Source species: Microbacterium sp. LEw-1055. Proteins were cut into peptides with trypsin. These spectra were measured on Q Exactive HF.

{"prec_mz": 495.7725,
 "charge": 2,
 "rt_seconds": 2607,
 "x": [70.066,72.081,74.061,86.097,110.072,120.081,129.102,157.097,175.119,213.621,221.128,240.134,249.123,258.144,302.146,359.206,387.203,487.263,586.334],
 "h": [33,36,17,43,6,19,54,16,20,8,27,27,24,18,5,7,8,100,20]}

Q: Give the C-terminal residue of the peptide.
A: R, arginine.

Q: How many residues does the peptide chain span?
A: It has 10 residues.

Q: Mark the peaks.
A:
- 175.119: y1
- 487.263: y5
- 586.334: y6
- 157.097: b2
- 258.144: b3
- 302.146: y3-NH3
- 240.134: b3-H2O
- 387.203: b4-H2O
- 129.102: a2
- 221.128: internal TF-CO
- 249.123: internal TF
- 70.066: imm(P)
- 72.081: imm(V)
- 74.061: imm(T)
- 120.081: imm(F)

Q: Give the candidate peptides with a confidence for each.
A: GVTFVPASGR
Estimated probability: 0.99
Next best: none in contention

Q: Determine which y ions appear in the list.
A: y1, y5 and y6.

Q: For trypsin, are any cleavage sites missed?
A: The peptide contains none.